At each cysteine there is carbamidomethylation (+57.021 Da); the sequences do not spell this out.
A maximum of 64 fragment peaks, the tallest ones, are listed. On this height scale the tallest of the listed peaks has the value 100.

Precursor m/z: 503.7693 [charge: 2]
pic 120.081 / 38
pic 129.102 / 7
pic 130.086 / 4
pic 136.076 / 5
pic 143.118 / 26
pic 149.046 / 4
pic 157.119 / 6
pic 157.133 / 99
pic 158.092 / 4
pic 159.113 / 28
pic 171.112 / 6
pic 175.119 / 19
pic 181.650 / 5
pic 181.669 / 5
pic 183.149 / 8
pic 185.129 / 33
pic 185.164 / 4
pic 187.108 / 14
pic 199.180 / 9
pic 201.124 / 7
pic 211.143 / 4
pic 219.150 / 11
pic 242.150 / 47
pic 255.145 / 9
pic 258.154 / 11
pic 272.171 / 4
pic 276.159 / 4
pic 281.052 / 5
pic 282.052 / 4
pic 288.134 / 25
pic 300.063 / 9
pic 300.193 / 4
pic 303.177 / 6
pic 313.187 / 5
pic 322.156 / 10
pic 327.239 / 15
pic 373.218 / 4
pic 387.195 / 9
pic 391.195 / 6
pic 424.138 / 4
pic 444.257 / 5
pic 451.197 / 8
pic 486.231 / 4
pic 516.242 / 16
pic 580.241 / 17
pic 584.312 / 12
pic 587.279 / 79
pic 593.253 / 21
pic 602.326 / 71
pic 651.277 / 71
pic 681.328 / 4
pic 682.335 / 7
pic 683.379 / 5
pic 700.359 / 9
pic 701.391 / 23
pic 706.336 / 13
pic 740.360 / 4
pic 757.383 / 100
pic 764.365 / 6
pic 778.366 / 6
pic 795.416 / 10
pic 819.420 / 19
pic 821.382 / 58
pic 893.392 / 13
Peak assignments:
- y1 +R, 175.119
- y2 +P, 272.171
- y3 +T, 373.218
- y4 +A, 444.257
- y6 +GT, 602.326
- y7 +V, 701.391
- y1-NH3, 158.092
- y2-NH3, 255.145
- y6-H2O, 584.312
- y7-H2O, 683.379
- b3-H2O, 288.134
- immonium F, 120.081
Peptide call: GTFVGTATPR (99%)
Mods: none | Elemental formula: C44H71N13O14 | Calculated mass: 1005.5243 Da | Precursor error: -0.3 ppm | Bond coverage: 6 of 9 | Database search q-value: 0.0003 | Protein match: Possible exported protein (Rv3483c, I6X7F2) | Protein positions: 150-159 | Order not shown by the fragments: G1-F3, G5-T6
Further peaks fit a co-eluting peptide: SVLISDSER [z=2] - b2 187.108, b3 300.193, y3 391.195, y5 593.253, y6 706.336, y7 819.420

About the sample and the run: Species sampled: Mycobacterium tuberculosis H37Rv. The digestion used trypsin. The experiment used Orbitrap Eclipse as its mass spectrometer.